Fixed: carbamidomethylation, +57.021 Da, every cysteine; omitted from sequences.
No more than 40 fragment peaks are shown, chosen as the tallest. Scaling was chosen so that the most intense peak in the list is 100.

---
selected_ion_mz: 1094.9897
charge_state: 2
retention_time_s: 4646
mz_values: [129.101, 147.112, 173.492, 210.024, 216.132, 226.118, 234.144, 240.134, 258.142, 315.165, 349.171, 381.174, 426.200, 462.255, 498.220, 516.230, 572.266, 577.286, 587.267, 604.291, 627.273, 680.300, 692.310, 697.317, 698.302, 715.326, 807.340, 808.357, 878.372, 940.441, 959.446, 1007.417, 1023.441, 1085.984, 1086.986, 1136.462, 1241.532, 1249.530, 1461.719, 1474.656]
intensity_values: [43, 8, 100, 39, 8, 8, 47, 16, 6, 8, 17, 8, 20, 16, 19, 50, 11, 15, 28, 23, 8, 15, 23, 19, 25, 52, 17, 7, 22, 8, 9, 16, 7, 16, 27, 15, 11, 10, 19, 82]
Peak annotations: y1 +K at 147.112, y2 +S at 234.144, y3 +D at 349.171, y4 +L at 462.255, y5 +D at 577.286, y6 +D at 692.310, y7 +D at 807.340, y8 +A at 878.372, y9 +E at 1007.417, y10 +E at 1136.462, y11 +L at 1249.530, y13 +PQ at 1474.656, b4 at 516.230, b5 +A at 587.267, b6 +Q at 715.326, b8 +PQ at 940.441, y1-H2O at 129.101, y2-H2O at 216.132, y12-H2O++ at 680.300, b4-H2O at 498.220, b6-H2O at 697.317, b6-NH3 at 698.302, prec-H2O++ at 1085.984, int(QP) at 226.118, int(KDA) at 315.165
First choice: (+42.01)-TEKDAQPQLEEADDDLDSK [99%]
Modifications: acetylation on the N-terminus
Formula: C89H141N23O41
Monoisotopic mass: 2187.9655 Da
Matched intensity: 65%
Bond coverage: 14 of 18
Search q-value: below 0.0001
Order not fixed by the main ion series: T1-D4, P7-Q8

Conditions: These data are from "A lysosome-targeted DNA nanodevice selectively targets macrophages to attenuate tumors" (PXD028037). Derived from Mus musculus. Digestion of the proteins employed trypsin. MS instrument: Orbitrap Fusion Lumos | fragmentation: HCD.